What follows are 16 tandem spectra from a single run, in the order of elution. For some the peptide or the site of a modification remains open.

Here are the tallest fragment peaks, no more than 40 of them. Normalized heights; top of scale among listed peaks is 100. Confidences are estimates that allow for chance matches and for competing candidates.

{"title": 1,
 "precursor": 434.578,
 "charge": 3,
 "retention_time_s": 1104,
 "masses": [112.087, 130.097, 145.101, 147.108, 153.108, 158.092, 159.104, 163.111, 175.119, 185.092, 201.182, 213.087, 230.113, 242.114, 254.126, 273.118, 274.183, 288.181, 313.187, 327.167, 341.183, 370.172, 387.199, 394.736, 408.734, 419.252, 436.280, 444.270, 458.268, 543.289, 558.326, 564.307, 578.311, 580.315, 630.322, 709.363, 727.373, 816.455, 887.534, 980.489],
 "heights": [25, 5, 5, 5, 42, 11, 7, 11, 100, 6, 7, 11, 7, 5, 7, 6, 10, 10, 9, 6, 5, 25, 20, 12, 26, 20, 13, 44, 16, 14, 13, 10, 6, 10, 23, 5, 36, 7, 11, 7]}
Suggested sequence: (+304.21)-NRPSGVPDR
Match confidence: 0.99
Alternatives: none found
Peak annotations:
m/z 112.087: R-NH3 immonium
m/z 158.092: y1-NH3
m/z 175.119: y1
m/z 185.092: int. PS
m/z 213.087: int. PD
m/z 242.114: int. PSG
m/z 273.118: y2-NH3
m/z 288.181: b2^2
m/z 341.183: int. PSGV
m/z 370.172: y3-NH3
m/z 387.199: y3
m/z 408.734: b5^2
m/z 419.252: b1
m/z 458.268: b6^2
m/z 543.289: y5
m/z 558.326: b2-NH3
m/z 564.307: b8^2
m/z 630.322: y6
m/z 709.363: y7-H2O
m/z 727.373: y7
m/z 816.455: b5

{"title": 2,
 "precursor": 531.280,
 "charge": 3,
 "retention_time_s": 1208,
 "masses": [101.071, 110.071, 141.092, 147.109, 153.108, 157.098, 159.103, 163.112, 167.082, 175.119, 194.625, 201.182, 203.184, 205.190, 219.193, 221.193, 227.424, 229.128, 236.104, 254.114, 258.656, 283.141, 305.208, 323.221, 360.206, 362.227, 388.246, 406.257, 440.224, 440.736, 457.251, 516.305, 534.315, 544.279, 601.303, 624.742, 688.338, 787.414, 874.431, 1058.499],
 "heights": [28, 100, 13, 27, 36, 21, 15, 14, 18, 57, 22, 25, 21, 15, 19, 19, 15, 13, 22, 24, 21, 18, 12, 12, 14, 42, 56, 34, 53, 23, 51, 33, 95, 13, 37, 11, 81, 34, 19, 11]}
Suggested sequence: (+304.21)-TQPSSVSGSPGQR
Match confidence: 0.99
Alternatives: none found
Peak annotations:
m/z 101.071: Q immonium
m/z 175.119: y1
m/z 229.128: y4^2
m/z 283.141: int. PGQ
m/z 406.257: b1
m/z 440.224: y4-NH3
m/z 457.251: y4
m/z 516.305: b2-H2O
m/z 534.315: b2
m/z 544.279: y5
m/z 601.303: y6
m/z 688.338: y7
m/z 787.414: y8
m/z 874.431: y9
m/z 1058.499: y11

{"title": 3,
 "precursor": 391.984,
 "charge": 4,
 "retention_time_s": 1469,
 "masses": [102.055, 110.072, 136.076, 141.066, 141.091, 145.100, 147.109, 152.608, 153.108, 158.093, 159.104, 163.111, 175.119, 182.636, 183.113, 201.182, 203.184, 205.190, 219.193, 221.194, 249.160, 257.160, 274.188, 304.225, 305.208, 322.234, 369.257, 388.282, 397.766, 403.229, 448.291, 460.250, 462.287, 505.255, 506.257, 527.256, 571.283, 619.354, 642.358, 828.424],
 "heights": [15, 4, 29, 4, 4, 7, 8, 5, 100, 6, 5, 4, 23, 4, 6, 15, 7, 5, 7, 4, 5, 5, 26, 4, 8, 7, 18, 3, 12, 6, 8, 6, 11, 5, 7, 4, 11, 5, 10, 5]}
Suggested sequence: (+304.21)-K(+304.21)GEVT(-18.01)GEVR
Match confidence: 0.85
Alternatives: anything else - 0.15
Peak annotations:
m/z 102.055: E immonium
m/z 158.093: y1-NH3
m/z 175.119: y1
m/z 257.160: y2-NH3
m/z 274.188: y2
m/z 369.257: b1^2
m/z 397.766: b2^2
m/z 403.229: y3
m/z 460.250: y4
m/z 462.287: b3^2
m/z 642.358: y6
m/z 828.424: y8

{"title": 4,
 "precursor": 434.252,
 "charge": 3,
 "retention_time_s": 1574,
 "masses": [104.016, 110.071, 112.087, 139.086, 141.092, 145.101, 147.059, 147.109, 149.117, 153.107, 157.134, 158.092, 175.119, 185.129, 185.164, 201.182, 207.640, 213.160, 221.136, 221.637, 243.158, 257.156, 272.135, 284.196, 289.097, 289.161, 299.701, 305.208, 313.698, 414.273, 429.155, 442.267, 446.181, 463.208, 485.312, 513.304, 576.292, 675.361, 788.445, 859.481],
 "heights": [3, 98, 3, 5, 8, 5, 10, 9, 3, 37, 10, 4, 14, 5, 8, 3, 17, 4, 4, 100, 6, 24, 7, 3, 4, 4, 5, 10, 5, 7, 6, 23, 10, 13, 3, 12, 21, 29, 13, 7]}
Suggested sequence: (+304.21)-HAIVIC(+71.04)NR
Match confidence: 0.90
Alternatives: none found
Peak annotations:
m/z 110.071: H immonium
m/z 112.087: R-NH3 immonium
m/z 157.134: int. AI-CO
m/z 158.092: y1-NH3
m/z 175.119: y1
m/z 185.129: int. AI
m/z 185.164: int. IV-CO
m/z 213.160: int. IV
m/z 221.637: b1^2
m/z 257.156: b2^2
m/z 272.135: y2-NH3
m/z 284.196: int. AIV
m/z 289.097: int. C(+71.04)N
m/z 289.161: y2
m/z 313.698: b3^2
m/z 414.273: a1
m/z 442.267: b1
m/z 446.181: y3-NH3
m/z 463.208: y3
m/z 485.312: a2
m/z 513.304: b2
m/z 576.292: y4
m/z 675.361: y5
m/z 788.445: y6
m/z 859.481: y7

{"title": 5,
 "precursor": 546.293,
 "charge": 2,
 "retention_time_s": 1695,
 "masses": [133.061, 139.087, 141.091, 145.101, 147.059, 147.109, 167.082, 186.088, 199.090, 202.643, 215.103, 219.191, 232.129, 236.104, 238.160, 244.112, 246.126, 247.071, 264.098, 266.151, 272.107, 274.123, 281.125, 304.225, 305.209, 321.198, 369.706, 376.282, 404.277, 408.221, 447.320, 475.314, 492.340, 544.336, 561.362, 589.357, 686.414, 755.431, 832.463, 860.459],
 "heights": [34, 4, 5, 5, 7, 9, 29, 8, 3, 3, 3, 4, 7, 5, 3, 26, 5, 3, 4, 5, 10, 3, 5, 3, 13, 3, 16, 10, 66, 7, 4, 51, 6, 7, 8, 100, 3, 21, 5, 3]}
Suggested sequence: (+304.21)-VANPC(+71.04)VN
Match confidence: 0.90
Alternatives: none found
Peak annotations:
m/z 133.061: y1
m/z 186.088: int. AN
m/z 215.103: y2-NH3
m/z 232.129: y2
m/z 244.112: int. PC(+71.04)-CO
m/z 246.126: int. C(+71.04)V-CO
m/z 272.107: int. PC(+71.04)
m/z 274.123: int. C(+71.04)V
m/z 376.282: a1
m/z 404.277: b1
m/z 447.320: a2
m/z 475.314: b2
m/z 561.362: a3
m/z 589.357: b3
m/z 686.414: b4
m/z 832.463: a5
m/z 860.459: b5

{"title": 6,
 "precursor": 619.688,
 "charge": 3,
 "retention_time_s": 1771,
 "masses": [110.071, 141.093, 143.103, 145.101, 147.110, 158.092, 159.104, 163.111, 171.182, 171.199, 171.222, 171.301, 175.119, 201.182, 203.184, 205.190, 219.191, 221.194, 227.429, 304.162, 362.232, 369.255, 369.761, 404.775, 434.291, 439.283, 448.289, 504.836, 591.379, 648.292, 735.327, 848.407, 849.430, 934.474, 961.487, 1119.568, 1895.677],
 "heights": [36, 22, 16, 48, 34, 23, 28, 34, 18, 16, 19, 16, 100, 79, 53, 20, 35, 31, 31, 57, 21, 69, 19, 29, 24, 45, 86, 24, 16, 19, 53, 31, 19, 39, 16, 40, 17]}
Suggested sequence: (+304.21)-K(+304.21)ASIISSGAEER via the M+1 peak
Match confidence: 0.90
Alternatives: none found
Peak annotations:
m/z 158.092: y1-NH3
m/z 175.119: y1
m/z 304.162: y2
m/z 369.255: b1^2
m/z 404.775: b2^2
m/z 439.283: b3-H2O^2
m/z 448.289: b3^2
m/z 504.836: b4^2
m/z 648.292: y6
m/z 735.327: y7
m/z 848.407: y8
m/z 961.487: y9
m/z 1119.568: y11

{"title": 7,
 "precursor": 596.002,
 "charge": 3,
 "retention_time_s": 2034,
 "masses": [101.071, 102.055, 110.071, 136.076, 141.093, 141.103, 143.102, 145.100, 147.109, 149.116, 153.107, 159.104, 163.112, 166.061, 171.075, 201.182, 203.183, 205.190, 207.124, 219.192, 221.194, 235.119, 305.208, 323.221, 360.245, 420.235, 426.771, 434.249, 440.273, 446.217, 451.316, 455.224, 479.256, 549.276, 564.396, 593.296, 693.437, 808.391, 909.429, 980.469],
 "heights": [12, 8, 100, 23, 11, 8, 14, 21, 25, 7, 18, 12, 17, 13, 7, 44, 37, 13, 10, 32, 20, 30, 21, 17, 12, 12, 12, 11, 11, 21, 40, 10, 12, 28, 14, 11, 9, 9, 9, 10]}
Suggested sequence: (+304.21)-C(+71.04)NTNTAIELK(+304.21)
Match confidence: 0.90
Alternatives: none found
Peak annotations:
m/z 102.055: E immonium
m/z 305.208: cleaved tag
m/z 451.316: y1
m/z 479.256: b1
m/z 564.396: y2
m/z 593.296: b2
m/z 693.437: y3
m/z 808.391: b4
m/z 909.429: b5
m/z 980.469: b6

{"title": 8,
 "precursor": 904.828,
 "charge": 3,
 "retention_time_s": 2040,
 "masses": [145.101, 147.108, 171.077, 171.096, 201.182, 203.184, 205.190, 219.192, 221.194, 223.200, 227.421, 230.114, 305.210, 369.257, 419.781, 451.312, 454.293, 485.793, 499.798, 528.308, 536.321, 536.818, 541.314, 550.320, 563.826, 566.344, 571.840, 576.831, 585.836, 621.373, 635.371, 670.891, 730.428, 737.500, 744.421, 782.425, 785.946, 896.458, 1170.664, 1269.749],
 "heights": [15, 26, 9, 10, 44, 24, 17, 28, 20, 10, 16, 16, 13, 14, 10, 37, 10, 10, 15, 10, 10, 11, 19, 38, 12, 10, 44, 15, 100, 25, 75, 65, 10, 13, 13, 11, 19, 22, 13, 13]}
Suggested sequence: (+304.21)-K(+304.21)TC(+57.02)TAVAFTQVNSEDK(+304.21) via the M+1 peak
Match confidence: 0.95
Alternatives: none found
Peak annotations:
m/z 230.114: int. TQ
m/z 305.210: cleaved tag
m/z 369.257: b1^2
m/z 419.781: b2^2
m/z 451.312: y1
m/z 499.798: b3^2
m/z 541.314: b4-H2O^2
m/z 550.320: b4^2
m/z 566.344: y2
m/z 576.831: b5-H2O^2
m/z 585.836: b5^2
m/z 635.371: b6^2
m/z 670.891: b7^2
m/z 737.500: b1
m/z 744.421: b8^2
m/z 782.425: y4
m/z 785.946: b9-H2O^2
m/z 896.458: y5
m/z 1170.664: b5
m/z 1269.749: b6

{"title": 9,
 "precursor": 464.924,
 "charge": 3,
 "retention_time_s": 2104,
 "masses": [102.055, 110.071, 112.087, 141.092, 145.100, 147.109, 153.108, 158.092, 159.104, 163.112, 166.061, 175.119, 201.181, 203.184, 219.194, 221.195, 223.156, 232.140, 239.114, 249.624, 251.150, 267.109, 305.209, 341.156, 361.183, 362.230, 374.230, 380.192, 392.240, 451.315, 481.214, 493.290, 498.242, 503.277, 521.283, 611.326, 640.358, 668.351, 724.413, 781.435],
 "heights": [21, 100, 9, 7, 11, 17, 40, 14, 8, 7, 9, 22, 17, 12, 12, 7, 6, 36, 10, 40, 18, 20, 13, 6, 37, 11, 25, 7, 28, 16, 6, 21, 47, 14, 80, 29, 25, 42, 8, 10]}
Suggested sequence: (+304.21)-SEFLLHEGR via the M+1 peak
Match confidence: 0.99
Alternatives: none found
Peak annotations:
m/z 102.055: E immonium
m/z 110.071: H immonium
m/z 112.087: R-NH3 immonium
m/z 158.092: y1-NH3
m/z 175.119: y1
m/z 223.156: int. LH-CO
m/z 232.140: y2
m/z 239.114: int. HE-CO
m/z 249.624: y4^2
m/z 251.150: int. LH
m/z 267.109: int. HE
m/z 361.183: y3
m/z 380.192: int. LHE
m/z 392.240: b1
m/z 481.214: y4-NH3
m/z 493.290: a2
m/z 498.242: y4
m/z 503.277: b2-H2O
m/z 521.283: b2
m/z 611.326: y5
m/z 640.358: a3
m/z 668.351: b3
m/z 724.413: y6
m/z 781.435: b4

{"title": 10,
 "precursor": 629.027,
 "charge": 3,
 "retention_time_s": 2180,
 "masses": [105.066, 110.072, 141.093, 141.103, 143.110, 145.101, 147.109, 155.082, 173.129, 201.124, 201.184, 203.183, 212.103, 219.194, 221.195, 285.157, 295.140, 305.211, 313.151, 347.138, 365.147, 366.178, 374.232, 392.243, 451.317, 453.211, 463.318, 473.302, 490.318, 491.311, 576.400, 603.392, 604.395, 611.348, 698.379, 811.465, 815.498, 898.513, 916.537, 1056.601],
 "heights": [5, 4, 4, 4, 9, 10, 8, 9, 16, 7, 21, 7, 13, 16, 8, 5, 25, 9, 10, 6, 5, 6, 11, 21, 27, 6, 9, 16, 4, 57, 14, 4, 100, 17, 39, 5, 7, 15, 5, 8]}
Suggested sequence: (+304.21)-SVIPGGTASISC(+57.02)K(+304.21)
Match confidence: 0.99
Alternatives: none found
Peak annotations:
m/z 155.082: int. PG
m/z 173.129: int. SI-CO
m/z 201.124: int. SI
m/z 212.103: int. PGG
m/z 305.211: cleaved tag
m/z 313.151: int. PGGT
m/z 392.243: b1
m/z 451.317: y1
m/z 463.318: a2
m/z 473.302: b2-H2O
m/z 491.311: b2
m/z 576.400: a3
m/z 604.395: b3
m/z 611.348: y2
m/z 698.379: y3
m/z 811.465: y4
m/z 815.498: b6
m/z 916.537: b7
m/z 1056.601: b9-H2O

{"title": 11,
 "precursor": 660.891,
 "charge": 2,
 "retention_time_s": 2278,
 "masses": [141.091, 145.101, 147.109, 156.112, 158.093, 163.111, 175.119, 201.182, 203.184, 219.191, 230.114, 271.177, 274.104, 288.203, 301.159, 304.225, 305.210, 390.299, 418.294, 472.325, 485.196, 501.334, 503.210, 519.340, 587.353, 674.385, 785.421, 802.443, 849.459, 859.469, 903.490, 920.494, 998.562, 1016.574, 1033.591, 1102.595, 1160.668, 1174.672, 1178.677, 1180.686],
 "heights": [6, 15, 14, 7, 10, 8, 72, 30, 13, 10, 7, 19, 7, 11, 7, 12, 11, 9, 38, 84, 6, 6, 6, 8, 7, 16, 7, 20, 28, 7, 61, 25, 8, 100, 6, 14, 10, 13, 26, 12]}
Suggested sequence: (+304.21)-LTQSN(+0.98)AILR
Match confidence: 0.99
Alternatives: none found
Peak annotations:
m/z 158.093: y1-NH3
m/z 175.119: y1
m/z 230.114: int. TQ
m/z 271.177: y2-NH3
m/z 274.104: int. SN(+0.98)A
m/z 288.203: y2
m/z 305.210: cleaved tag
m/z 390.299: a1
m/z 418.294: b1
m/z 472.325: y4
m/z 501.334: b2-H2O
m/z 519.340: b2
m/z 587.353: y5
m/z 674.385: y6
m/z 785.421: y7-NH3
m/z 802.443: y7
m/z 849.459: b5
m/z 903.490: y8
m/z 920.494: b6
m/z 1033.591: b7

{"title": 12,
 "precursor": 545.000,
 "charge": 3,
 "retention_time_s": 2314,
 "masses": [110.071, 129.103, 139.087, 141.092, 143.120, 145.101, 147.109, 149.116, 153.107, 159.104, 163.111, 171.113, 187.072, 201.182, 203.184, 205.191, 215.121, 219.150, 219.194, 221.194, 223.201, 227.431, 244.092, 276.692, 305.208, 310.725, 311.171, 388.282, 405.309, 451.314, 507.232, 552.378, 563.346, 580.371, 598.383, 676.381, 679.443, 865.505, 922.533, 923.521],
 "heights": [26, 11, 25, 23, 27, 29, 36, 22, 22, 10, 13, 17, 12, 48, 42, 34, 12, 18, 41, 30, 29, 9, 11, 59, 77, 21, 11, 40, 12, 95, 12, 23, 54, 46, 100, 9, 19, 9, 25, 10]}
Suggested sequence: K(+304.21)FVADGIFK(+304.21)
Match confidence: 0.90
Alternatives: none found
Peak annotations:
m/z 244.092: int. ADG
m/z 405.309: a1
m/z 451.314: y1
m/z 552.378: a2
m/z 563.346: b2-NH3
m/z 580.371: b2
m/z 598.383: y2
m/z 679.443: b3
m/z 865.505: b5
m/z 922.533: b6

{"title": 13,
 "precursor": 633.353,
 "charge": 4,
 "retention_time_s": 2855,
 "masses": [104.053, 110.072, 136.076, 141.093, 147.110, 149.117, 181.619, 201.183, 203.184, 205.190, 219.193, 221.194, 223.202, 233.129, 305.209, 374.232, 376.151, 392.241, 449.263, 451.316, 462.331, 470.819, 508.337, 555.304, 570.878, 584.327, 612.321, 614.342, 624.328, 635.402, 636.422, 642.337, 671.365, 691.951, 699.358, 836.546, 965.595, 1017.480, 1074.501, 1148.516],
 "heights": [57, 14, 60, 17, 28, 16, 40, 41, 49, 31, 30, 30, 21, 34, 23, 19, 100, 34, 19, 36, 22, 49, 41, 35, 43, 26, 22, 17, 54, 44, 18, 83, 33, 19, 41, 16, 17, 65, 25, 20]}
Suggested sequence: (+304.21)-SYSPYDMLE(+57.02)SIK(+304.21)K(+304.21)
Match confidence: 0.35
Alternatives: anything else - 0.65
Peak annotations:
m/z 104.053: M immonium
m/z 136.076: Y immonium
m/z 305.209: cleaved tag
m/z 376.151: int. PYD
m/z 392.241: b1
m/z 451.316: y1
m/z 555.304: b2
m/z 614.342: a3
m/z 624.328: b3-H2O
m/z 635.402: y5^2
m/z 642.337: b3
m/z 691.951: y6^2
m/z 1017.480: b6
m/z 1148.516: b7

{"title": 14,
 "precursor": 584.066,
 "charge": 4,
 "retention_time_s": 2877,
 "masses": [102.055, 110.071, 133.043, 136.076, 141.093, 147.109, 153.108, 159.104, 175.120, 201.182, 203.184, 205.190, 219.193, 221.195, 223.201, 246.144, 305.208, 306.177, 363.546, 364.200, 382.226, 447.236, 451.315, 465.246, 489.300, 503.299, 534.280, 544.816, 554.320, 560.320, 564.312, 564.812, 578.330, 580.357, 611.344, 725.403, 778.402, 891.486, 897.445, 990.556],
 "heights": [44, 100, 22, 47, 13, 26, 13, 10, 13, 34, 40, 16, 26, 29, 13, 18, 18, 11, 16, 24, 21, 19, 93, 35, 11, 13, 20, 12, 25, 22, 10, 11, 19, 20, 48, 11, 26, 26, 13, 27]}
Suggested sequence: (+304.21)-GGDLMLVHYEGYLEK(+304.21) via the M+1 peak
Match confidence: 0.99
Alternatives: none found
Peak annotations:
m/z 102.055: E immonium
m/z 110.071: H immonium
m/z 136.076: Y immonium
m/z 451.315: y1
m/z 534.280: b3
m/z 564.312: b8^2
m/z 564.812: b8^2 13C
m/z 580.357: y2
m/z 778.402: b5
m/z 891.486: b6
m/z 990.556: b7

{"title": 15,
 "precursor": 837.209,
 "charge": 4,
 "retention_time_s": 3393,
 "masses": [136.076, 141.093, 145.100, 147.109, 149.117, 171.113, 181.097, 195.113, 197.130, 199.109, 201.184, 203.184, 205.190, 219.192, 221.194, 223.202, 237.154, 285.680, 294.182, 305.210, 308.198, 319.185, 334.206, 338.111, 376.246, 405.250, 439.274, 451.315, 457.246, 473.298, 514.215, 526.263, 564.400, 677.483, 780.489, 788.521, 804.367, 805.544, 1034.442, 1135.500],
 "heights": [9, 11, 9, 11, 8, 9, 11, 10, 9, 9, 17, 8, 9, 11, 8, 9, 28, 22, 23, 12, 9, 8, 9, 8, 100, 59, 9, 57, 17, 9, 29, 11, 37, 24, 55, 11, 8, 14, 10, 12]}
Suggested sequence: (+304.21)-APPPLPPVYSMETETPTAEDIQLLK(+304.21)
Match confidence: 0.90
Alternatives: none found
Peak annotations:
m/z 136.076: Y immonium
m/z 171.113: int. TP-CO
m/z 181.097: int. TP-H2O
m/z 195.113: int. PP
m/z 197.130: int. PV
m/z 199.109: int. TP
m/z 294.182: int. PPV
m/z 305.210: cleaved tag
m/z 376.246: b1
m/z 405.250: int. PPPL
m/z 451.315: y1
m/z 457.246: int. PPVY
m/z 473.298: b2
m/z 514.215: int. PTAED
m/z 564.400: y2
m/z 677.483: y3
m/z 780.489: b5
m/z 788.521: y4-NH3
m/z 805.544: y4

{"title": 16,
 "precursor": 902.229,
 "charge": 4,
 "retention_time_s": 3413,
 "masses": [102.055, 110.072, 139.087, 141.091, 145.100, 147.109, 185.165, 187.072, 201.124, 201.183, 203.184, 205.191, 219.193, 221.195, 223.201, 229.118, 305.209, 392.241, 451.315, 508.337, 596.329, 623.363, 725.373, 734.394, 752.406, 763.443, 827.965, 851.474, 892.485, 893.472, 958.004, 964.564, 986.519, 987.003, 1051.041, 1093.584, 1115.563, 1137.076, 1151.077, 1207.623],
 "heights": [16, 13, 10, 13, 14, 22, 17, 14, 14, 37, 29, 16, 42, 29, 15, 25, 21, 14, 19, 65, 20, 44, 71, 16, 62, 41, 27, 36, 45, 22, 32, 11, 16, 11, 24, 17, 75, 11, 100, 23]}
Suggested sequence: (+304.21)-SGFEPASLK(+304.21)EEMGEEAIVELVEN(+0.98)GK(+304.21)
Match confidence: 0.99
Alternatives: none found
Peak annotations:
m/z 102.055: E immonium
m/z 187.072: int. GE
m/z 201.124: int. SL
m/z 229.118: int. VE
m/z 305.209: cleaved tag
m/z 392.241: b1
m/z 451.315: y1
m/z 508.337: y2
m/z 596.329: b3
m/z 623.363: y3
m/z 725.373: b4
m/z 734.394: y4-H2O
m/z 752.406: y4
m/z 763.443: b9^2
m/z 827.965: b10^2
m/z 851.474: y5
m/z 892.485: b11^2
m/z 893.472: b6
m/z 958.004: b12^2
m/z 964.564: y6
m/z 986.519: b13^2
m/z 1051.041: b14^2
m/z 1093.584: b8
m/z 1115.563: b15^2
m/z 1151.077: b16^2
m/z 1207.623: b17^2

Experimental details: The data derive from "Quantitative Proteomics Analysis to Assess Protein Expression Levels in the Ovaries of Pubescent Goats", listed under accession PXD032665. Material from Capra hircus was analysed. Experimental condition: strain: Anhui white goat; material: ovary; itraq mix: prepubertal and pubertal ovaries. Protease for the digest: trypsin. Note that the instrument was Q Exactive HF.